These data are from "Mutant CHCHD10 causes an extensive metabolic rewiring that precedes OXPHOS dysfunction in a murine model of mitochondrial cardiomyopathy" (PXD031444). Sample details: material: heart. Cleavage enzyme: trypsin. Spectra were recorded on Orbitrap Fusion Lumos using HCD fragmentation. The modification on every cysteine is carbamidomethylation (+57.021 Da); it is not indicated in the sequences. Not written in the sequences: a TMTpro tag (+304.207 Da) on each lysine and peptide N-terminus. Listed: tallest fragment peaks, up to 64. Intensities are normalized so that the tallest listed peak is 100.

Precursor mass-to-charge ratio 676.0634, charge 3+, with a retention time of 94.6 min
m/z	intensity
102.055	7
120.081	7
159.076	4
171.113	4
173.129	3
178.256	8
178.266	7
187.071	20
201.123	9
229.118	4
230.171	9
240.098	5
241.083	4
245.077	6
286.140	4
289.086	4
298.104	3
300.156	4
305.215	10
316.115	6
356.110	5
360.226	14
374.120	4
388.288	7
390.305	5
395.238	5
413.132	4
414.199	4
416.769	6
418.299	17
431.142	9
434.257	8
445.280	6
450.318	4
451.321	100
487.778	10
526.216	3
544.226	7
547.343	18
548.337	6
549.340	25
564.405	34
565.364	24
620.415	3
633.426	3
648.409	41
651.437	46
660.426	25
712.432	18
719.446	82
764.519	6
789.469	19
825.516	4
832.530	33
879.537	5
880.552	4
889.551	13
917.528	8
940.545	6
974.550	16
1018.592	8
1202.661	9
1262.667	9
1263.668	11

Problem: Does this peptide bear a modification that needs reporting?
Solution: Negative.

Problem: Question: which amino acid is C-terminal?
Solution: That is lysine (K).

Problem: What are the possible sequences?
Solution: IMVALGEEDLSIK, 99%

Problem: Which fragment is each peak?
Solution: 451.321 = y1; 564.405 = y2; 651.437 = y3; 764.519 = y4; 418.299 = b1; 549.340 = b2; 648.409 = b3; 719.446 = b4; 832.530 = b5; 889.551 = b6; 1018.592 = b7; 1262.667 = b9; 633.426 = y3-18; 390.305 = a1; 620.415 = a3; 159.076 = int. GE-28; 171.113 = int. VA; 173.129 = int. LS-28; 187.071 = int. GE; 201.123 = int. LS; 229.118 = int. DL; 245.077 = int. ED; 298.104 = int. GEE-18; 300.156 = int. LGE; 316.115 = int. GEE; 356.110 = int. EED-18; 374.120 = int. EED; 431.142 = int. GEED; 102.055 = immonium E; 305.215 = intact tag; 1263.668 = b9+i
Apparently also in the isolation window: EIIEQGIDLFNK (3+, m/z 676.40): 547.343 = b2; 565.364 = y2; 660.426 = b3; 712.432 = y3; 789.469 = b4; 825.516 = y4; 917.528 = b5; 940.545 = y5; 974.550 = b6; 1202.661 = b8